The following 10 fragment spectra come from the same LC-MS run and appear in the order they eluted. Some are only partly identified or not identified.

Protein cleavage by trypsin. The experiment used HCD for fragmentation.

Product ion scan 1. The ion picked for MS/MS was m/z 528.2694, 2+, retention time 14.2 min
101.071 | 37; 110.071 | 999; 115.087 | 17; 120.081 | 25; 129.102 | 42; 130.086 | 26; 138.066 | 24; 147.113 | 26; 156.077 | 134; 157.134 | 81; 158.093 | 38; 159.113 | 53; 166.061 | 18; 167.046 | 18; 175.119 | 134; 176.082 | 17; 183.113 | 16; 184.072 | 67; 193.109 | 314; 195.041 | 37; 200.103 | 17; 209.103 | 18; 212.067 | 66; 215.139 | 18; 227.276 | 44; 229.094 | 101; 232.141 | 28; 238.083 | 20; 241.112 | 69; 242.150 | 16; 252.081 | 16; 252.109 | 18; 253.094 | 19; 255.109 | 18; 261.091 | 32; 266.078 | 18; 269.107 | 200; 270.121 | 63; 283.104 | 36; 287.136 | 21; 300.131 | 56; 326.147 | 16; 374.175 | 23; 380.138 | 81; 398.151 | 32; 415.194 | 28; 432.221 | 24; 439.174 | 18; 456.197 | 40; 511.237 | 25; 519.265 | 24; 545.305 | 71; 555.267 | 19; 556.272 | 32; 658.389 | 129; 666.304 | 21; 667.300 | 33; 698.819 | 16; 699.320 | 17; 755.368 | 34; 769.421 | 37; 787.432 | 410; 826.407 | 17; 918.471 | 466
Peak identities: [(101.071, "imm Q"), (110.071, "imm H"), (158.093, "y1-NH3"), (175.119, "y1"), (241.112, "a2"), (242.150, "internal-IQ"), (261.091, "internal-ME"), (269.107, "b2"), (287.136, "y2-NH3"), (374.175, "internal-MEI"), (380.138, "b3-H2O"), (398.151, "b3"), (415.194, "y3-NH3"), (432.221, "y3"), (511.237, "b4"), (519.265, "precursor-H2O²⁺"), (545.305, "y4"), (658.389, "y5"), (769.421, "y6-H2O"), (787.432, "y6"), (918.471, "y7")]
Peptide call: HMEIIQER
P(correct): 0.99
Could also be: none in contention

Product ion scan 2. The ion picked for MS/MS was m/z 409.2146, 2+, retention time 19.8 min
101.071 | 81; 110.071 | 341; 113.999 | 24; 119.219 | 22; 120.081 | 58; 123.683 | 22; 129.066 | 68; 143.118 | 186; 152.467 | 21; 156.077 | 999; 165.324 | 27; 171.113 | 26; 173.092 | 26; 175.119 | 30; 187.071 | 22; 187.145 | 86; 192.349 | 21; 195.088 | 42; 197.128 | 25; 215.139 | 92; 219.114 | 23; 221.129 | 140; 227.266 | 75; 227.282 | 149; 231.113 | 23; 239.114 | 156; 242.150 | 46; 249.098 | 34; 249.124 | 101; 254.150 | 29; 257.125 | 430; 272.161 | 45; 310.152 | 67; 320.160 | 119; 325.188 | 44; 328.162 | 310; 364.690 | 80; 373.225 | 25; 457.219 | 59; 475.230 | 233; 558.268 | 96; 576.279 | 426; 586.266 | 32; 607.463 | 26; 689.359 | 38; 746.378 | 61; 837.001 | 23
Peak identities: [(101.071, "a2"), (110.071, "imm H"), (120.081, "imm F"), (129.066, "b2"), (143.118, "internal-GI-CO"), (156.077, "y1"), (171.113, "internal-GI"), (173.092, "internal-AT"), (187.145, "internal-IT-CO"), (197.128, "internal-IT-H2O"), (215.139, "internal-IT"), (219.114, "internal-FA"), (221.129, "internal-TF-CO"), (231.113, "internal-TF-H2O"), (239.114, "y2-H2O"), (242.150, "b3"), (249.124, "internal-TF"), (254.150, "internal-GIT-H2O"), (257.125, "y2"), (272.161, "internal-GIT"), (310.152, "y3-H2O"), (320.160, "internal-TFA"), (325.188, "b4-H2O"), (328.162, "y3"), (364.690, "y7-H2O²⁺"), (457.219, "y4-H2O"), (475.230, "y4"), (558.268, "y5-H2O"), (576.279, "y5"), (689.359, "y6"), (746.378, "y7")]
Peptide call: AGITFATH
P(correct): 0.99
Could also be: none in contention

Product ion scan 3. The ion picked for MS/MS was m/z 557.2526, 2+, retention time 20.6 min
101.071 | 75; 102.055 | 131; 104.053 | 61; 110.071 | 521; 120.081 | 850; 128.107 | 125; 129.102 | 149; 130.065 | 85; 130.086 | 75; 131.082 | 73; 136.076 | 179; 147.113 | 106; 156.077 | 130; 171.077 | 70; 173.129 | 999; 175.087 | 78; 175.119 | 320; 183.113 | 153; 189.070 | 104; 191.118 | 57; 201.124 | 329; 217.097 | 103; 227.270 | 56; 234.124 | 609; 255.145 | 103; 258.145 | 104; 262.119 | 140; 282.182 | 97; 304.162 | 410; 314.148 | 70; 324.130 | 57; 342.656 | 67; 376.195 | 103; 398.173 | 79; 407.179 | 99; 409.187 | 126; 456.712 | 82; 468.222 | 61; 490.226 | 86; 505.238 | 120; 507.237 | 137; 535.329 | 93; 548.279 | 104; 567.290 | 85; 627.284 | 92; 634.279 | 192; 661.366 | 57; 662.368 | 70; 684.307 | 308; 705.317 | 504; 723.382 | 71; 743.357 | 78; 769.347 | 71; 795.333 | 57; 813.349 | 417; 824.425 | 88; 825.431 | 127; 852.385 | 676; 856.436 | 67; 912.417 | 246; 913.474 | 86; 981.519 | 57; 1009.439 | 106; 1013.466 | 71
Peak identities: [(102.055, "imm E"), (120.081, "imm F"), (175.119, "y1"), (234.124, "a2"), (262.119, "b2"), (376.195, "y3"), (409.187, "b3"), (505.238, "y4"), (634.279, "y5"), (705.317, "y6"), (852.385, "y7")]
Peptide call: NFFAEESNR
P(correct): 0.99
Could also be: none in contention

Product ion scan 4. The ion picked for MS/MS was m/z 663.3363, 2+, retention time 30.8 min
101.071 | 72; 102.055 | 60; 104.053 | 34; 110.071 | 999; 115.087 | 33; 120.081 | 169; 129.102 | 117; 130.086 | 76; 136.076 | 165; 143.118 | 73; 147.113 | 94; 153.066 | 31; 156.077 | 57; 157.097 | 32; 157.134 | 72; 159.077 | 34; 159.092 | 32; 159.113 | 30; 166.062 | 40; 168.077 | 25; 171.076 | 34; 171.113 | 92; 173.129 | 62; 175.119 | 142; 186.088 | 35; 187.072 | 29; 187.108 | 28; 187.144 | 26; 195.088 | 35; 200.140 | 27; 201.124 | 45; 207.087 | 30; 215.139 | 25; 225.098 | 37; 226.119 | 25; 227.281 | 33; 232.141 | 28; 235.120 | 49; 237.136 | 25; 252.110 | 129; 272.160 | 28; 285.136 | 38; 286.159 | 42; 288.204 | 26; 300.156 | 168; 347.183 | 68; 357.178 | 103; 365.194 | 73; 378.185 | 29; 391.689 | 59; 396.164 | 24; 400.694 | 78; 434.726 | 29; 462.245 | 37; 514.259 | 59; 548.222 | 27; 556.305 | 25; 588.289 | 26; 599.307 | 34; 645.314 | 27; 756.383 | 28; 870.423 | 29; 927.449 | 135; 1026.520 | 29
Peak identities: [(102.055, "imm E"), (104.053, "imm M"), (110.071, "imm H"), (129.102, "internal-VG-CO"), (143.118, "a2"), (157.097, "internal-VG"), (159.077, "internal-GE-CO"), (171.113, "b2"), (175.119, "y1"), (186.088, "internal-NA"), (187.072, "internal-GE"), (272.160, "a3"), (288.204, "y2"), (300.156, "b3"), (556.305, "y4"), (756.383, "y6"), (870.423, "y7"), (927.449, "y8"), (1026.520, "y9")]
Peptide call: LGEVGNAEHMLR
P(correct): 0.99
Could also be: none in contention

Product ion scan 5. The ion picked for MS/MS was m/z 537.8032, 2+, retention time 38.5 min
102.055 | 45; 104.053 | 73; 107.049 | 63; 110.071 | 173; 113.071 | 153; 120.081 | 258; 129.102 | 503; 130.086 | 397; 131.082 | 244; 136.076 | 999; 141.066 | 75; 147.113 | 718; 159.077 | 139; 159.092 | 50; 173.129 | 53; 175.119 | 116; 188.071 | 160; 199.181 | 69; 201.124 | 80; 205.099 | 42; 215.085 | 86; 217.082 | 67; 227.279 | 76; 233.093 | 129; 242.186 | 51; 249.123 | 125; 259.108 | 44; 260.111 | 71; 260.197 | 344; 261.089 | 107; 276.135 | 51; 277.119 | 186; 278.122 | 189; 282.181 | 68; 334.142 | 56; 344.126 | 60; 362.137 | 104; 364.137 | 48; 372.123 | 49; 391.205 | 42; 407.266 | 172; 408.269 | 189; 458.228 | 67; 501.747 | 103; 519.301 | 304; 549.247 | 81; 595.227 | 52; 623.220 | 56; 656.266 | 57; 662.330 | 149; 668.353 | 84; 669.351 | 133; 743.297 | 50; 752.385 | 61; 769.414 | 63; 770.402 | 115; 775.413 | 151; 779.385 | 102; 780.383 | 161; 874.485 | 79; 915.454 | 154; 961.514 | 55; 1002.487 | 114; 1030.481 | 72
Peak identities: [(102.055, "imm E"), (104.053, "imm M"), (173.129, "a2"), (175.119, "y1"), (201.124, "b2"), (282.181, "b3-H2O"), (549.247, "y4"), (662.330, "y5"), (775.413, "y6"), (874.485, "y7"), (961.514, "y8")]
Peptide call: LSVLIENMR
P(correct): 0.90
Could also be: none in contention

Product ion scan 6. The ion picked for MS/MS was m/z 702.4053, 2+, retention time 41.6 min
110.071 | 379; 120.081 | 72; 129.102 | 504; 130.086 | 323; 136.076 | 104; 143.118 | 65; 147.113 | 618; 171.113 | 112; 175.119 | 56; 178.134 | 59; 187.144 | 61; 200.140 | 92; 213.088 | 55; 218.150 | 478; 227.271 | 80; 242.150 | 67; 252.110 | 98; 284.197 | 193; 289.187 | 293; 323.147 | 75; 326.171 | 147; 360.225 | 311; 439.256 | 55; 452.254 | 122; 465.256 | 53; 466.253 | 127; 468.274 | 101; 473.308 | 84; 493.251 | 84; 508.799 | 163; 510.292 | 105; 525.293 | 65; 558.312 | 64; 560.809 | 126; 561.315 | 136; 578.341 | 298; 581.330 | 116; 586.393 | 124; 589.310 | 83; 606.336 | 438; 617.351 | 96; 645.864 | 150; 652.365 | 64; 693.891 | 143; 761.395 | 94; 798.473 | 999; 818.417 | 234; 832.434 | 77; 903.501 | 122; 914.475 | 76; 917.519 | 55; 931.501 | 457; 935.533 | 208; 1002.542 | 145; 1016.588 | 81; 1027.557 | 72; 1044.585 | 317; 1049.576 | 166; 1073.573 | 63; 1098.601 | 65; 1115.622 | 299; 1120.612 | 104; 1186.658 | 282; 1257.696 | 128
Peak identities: [(110.071, "imm H"), (129.102, "y1-H2O"), (130.086, "y1-NH3"), (143.118, "a2"), (147.113, "y1"), (171.113, "b2"), (200.140, "y2-H2O"), (213.088, "internal-PD"), (218.150, "y2"), (242.150, "internal-GLA"), (252.110, "internal-NH"), (284.197, "b3"), (289.187, "y3"), (323.147, "internal-ANH"), (326.171, "internal-PDL"), (360.225, "y4"), (439.256, "internal-PDLI"), (452.254, "b5-NH3"), (466.253, "b9²⁺"), (468.274, "y9²⁺"), (473.308, "y5"), (510.292, "internal-PDLIA"), (525.293, "y10²⁺"), (558.312, "b11²⁺"), (560.809, "y11²⁺"), (561.315, "y11²⁺ iso1"), (578.341, "a6"), (581.330, "internal-PDLIAA"), (586.393, "y6"), (589.310, "b6-NH3"), (606.336, "b6"), (617.351, "y12²⁺"), (645.864, "y13²⁺"), (693.891, "precursor-NH3²⁺"), (798.473, "y8"), (818.417, "b8"), (903.501, "a9"), (914.475, "b9-NH3"), (917.519, "y9-H2O"), (931.501, "b9"), (935.533, "y9"), (1016.588, "a10"), (1027.557, "b10-NH3"), (1044.585, "b10"), (1049.576, "y10"), (1098.601, "b11-NH3"), (1115.622, "b11"), (1120.612, "y11"), (1186.658, "b12"), (1257.696, "b13")]
Peptide call: LGLANHPDLIAAAK
P(correct): 0.99
Could also be: none in contention

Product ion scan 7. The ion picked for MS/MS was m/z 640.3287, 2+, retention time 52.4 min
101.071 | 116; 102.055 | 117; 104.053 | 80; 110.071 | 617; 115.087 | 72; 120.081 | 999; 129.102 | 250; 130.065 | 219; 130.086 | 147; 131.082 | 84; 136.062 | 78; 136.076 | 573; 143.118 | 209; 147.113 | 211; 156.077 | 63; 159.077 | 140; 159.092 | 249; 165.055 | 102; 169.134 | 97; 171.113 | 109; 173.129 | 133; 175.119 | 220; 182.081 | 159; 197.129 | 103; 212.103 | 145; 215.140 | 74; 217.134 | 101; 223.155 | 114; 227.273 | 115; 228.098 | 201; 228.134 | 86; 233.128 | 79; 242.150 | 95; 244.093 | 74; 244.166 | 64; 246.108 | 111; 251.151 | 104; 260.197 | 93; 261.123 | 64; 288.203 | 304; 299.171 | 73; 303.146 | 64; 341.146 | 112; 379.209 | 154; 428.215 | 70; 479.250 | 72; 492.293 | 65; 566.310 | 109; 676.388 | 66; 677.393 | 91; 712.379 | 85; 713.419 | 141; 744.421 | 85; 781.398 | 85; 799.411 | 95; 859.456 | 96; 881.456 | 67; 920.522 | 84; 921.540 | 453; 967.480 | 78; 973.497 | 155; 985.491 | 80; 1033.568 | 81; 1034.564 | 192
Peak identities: [(101.071, "imm Q"), (110.071, "imm H"), (136.076, "imm Y"), (159.092, "imm W"), (182.081, "y1"), (242.150, "b2"), (379.209, "b3"), (492.293, "b4"), (712.379, "b6"), (781.398, "b7-H2O"), (799.411, "b7"), (967.480, "b8-H2O"), (985.491, "b8")]
Peptide call: IQHLGYSWLY
P(correct): 0.95
Could also be: none in contention

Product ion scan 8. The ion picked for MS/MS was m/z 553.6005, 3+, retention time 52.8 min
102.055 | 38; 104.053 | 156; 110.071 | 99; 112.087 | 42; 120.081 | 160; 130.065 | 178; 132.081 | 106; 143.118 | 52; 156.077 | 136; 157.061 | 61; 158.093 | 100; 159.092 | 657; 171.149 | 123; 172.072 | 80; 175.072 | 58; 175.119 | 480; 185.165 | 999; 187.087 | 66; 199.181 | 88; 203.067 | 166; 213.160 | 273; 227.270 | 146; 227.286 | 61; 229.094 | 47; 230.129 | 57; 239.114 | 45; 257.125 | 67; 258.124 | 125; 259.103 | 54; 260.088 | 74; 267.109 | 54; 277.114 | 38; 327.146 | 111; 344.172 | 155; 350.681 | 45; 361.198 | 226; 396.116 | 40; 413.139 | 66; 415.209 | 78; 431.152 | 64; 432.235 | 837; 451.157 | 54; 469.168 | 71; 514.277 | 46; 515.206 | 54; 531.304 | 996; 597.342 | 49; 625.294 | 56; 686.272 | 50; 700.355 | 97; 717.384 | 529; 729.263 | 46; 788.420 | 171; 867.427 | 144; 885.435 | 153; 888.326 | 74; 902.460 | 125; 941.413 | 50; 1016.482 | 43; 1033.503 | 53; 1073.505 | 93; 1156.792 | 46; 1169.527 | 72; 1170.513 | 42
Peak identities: none made
Peptide call: no peptide assigned

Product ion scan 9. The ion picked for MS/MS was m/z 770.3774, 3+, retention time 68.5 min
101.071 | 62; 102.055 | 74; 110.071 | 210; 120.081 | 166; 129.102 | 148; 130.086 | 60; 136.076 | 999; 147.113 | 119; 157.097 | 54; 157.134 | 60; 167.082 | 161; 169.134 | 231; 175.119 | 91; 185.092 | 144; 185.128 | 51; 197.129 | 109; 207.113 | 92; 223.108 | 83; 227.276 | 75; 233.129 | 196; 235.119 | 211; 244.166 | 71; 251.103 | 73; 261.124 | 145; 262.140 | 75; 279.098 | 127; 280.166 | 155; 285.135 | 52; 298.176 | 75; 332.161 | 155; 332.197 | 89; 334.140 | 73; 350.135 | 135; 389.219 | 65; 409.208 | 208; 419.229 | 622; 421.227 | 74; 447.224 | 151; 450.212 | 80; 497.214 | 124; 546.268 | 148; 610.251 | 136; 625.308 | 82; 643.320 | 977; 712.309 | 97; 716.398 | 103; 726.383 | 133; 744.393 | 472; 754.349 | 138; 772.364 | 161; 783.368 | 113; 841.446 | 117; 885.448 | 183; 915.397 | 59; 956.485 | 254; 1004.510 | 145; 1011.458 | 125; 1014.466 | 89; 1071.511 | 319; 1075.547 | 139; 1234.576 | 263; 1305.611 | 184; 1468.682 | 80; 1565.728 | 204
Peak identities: [(102.055, "imm E"), (110.071, "imm H"), (120.081, "imm F"), (129.102, "y1-H2O"), (130.086, "y1-NH3"), (136.076, "imm Y"), (147.113, "y1"), (157.097, "internal-PS-CO"), (157.134, "internal-AL-CO"), (167.082, "internal-PS-H2O"), (169.134, "internal-T[Dehydrated]L-CO"), (185.092, "internal-PS"), (185.128, "internal-AL"), (197.129, "internal-T[Dehydrated]L"), (223.108, "a2"), (233.129, "internal-PY-CO"), (235.119, "internal-PH"), (251.103, "b2"), (261.124, "internal-PY"), (262.140, "y2"), (279.098, "internal-YD"), (280.166, "internal-LPS-H2O"), (285.135, "internal-HF"), (298.176, "internal-LPS"), (332.161, "internal-PYA"), (334.140, "b3"), (350.135, "internal-AYD"), (409.208, "y3"), (419.229, "a4"), (447.224, "b4"), (497.214, "internal-PHFD"), (546.268, "y4"), (610.251, "internal-PYAYD"), (625.308, "y5-H2O"), (643.320, "y5"), (716.398, "a7"), (726.383, "b7-H2O"), (744.393, "b7"), (754.349, "y6-H2O"), (772.364, "y6"), (783.368, "y13²⁺"), (841.446, "b8"), (885.448, "y7"), (956.485, "y8"), (1004.510, "b9"), (1071.511, "y9"), (1075.547, "b10"), (1234.576, "y10"), (1305.611, "y11"), (1468.682, "y12"), (1565.728, "y13")]
Peptide call: SYT[Dehydrated]LPSLPYAYDALEPHFDK
P(correct): 0.45
Could also be: SYTLPS[Dehydrated]LPYAYDALEPHFDK (0.40); none of these (0.15)
The doubt is over which residue is modified.

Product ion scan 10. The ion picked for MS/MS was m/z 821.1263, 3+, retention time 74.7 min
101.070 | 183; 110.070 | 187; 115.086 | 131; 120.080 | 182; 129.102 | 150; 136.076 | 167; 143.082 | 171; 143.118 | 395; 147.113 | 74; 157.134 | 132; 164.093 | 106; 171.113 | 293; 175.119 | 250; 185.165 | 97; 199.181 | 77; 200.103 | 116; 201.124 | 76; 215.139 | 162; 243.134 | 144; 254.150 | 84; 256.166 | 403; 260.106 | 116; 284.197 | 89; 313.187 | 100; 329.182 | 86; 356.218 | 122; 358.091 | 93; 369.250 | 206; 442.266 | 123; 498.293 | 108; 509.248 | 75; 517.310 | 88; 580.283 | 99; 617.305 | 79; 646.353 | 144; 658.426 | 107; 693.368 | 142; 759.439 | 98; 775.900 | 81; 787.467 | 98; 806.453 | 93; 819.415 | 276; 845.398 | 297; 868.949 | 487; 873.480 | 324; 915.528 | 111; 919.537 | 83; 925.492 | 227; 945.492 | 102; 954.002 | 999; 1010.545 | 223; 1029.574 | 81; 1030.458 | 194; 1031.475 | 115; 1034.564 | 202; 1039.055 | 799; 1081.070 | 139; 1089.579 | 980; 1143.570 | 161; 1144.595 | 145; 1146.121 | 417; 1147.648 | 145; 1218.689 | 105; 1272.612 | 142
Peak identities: none made
Peptide call: unidentified